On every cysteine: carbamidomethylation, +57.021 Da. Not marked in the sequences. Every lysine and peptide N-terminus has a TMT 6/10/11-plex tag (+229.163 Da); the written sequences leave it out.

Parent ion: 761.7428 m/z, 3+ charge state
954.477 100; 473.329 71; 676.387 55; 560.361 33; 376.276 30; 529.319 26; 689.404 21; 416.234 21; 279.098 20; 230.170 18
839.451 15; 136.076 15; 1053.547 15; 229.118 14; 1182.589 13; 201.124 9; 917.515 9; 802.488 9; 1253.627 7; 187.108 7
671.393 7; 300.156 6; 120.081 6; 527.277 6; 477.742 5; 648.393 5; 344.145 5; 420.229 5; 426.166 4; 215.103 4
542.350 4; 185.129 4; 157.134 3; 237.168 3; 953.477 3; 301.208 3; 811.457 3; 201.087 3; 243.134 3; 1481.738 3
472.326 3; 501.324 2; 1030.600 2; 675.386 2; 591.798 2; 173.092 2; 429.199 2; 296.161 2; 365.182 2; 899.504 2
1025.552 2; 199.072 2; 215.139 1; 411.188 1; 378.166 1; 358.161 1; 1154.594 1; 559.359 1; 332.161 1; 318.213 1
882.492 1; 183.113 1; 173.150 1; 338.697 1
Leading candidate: ADLFYDVEALDLESPK (confident, 99%)
Mods: only the fixed ones
Molecular formula: C99[13C]8H165N19[15N]2O33
Theoretical neutral mass: 2282.2088 Da
Share of listed intensity explained: 94%
Bond coverage: 15 of 15
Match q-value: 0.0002
Source protein: Histidine-rich glycoprotein (HRG, P04196)
Organism: Homo sapiens
Measured neutral mass: 2282.207 Da
Order taken from the database: none
Fragment ions:
376.276: y1
473.329: y2
237.168: y2(2+)
560.361: y3
689.404: y4
802.488: y5
917.515: y6
1030.600: y7
301.208: b1
416.234: b2
529.319: b3
676.387: b4
839.451: b5
954.477: b6
1053.547: b7
1182.589: b8
1253.627: b9
1481.738: b11
542.350: y3-18
671.393: y4-18
899.504: y6-18
501.324: a3
648.393: a4
811.457: a5
1025.552: a7
1154.594: a8
157.134: internal AL-28
173.092: internal EA-28
185.129: internal AL
187.108: internal DV-28
201.087: internal EA
201.124: internal DL-28
215.103: internal DV
215.139: internal LE-28
229.118: internal DL
243.134: internal LE
279.098: internal YD
300.156: internal VEA
344.145: internal DVE
358.161: internal DLE
378.166: internal YDV
426.166: internal FYD
429.199: internal EALD
120.081: F immonium
136.076: Y immonium
230.170: whole tag

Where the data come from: The sample originates from Homo sapiens. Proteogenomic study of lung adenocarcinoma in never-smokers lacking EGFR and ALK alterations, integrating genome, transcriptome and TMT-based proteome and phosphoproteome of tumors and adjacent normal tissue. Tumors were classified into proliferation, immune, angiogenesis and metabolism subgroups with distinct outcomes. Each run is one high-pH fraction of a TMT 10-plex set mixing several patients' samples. Recorded for this sample: material: lung tissue; clinical group: never-smoker lung adenocarcinoma without EGFR or ALK alteration; extract: tryptic peptides, high-pH reversed-phase fraction, global proteome; fraction: 10. Cleaved with trypsin. Instrument = Q Exactive; fragmentation = HCD.